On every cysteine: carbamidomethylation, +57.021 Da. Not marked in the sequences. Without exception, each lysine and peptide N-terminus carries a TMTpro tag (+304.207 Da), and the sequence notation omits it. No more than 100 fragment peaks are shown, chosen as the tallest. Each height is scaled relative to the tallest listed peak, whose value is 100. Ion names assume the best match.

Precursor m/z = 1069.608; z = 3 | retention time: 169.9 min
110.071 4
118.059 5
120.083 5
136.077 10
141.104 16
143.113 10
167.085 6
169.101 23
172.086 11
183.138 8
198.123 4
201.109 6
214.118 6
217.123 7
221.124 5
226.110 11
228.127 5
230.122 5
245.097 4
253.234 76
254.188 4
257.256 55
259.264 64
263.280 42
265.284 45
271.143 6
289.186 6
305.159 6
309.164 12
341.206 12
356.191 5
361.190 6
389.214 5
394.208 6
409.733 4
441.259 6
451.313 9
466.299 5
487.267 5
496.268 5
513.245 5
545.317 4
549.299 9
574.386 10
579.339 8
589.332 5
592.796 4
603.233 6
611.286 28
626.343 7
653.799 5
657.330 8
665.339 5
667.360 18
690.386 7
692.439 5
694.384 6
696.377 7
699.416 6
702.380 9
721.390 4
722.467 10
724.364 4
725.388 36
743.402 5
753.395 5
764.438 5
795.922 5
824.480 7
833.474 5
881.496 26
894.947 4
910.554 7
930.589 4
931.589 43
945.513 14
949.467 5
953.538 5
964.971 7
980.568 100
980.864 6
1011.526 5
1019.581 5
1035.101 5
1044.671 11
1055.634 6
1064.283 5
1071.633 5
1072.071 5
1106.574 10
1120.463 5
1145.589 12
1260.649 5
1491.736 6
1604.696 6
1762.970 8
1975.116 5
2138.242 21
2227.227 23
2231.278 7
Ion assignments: 451.313 y1 +K | 931.589 y6 | 466.299 y6++ | 1044.671 y7 +I | 2227.227 y19 | 626.343 b3 +SYA | 824.480 b5 +VV | 881.496 b6 +G | 980.568 b7 +V | 611.286 internal PPDIMG | 136.077 Y immonium
Peptide call: SYAVVGVPPDIMGIGPAYAIPAALQK
Est. probability: 90%
Modified residues: only the fixed ones | Formula: C137[13C]14H242N30[15N]4O39S | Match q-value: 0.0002 | Order taken from the database: S1-A3, P8-A19, P21-Q25

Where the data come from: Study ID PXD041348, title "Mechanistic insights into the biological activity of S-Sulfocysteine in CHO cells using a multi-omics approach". The sample derives from Cricetulus griseus. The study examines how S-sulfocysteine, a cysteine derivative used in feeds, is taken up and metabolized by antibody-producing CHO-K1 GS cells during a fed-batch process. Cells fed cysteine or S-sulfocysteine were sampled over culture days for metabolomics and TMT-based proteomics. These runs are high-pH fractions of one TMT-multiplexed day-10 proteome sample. Cleavage enzyme: trypsin. Measured on timsTOF Pro.